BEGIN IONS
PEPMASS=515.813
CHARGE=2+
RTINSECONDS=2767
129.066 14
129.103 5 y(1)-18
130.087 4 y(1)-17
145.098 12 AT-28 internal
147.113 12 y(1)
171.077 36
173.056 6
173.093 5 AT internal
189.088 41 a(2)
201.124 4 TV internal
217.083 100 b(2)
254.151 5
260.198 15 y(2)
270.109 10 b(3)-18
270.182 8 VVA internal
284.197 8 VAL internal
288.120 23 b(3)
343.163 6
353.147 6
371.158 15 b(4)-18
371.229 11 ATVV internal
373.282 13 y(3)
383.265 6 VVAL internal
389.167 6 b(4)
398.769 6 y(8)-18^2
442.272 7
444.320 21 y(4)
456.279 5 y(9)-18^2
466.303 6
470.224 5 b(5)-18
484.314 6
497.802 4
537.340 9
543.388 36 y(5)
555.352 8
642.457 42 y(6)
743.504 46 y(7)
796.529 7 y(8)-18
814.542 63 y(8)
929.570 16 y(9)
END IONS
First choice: TDATVVALLK
Estimated confidence: 99%
Not ruled out: nothing close
Chemical formula: C46H83N11O15 | Monoisotopic mass: 1029.6070 Da | Matched intensity: 83% | Species: Homo sapiens | Measured neutral mass: 1029.611 Da

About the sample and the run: Sample origin: Homo sapiens. The enzyme used for digestion was trypsin. The peptide ions were fragmented by HCD.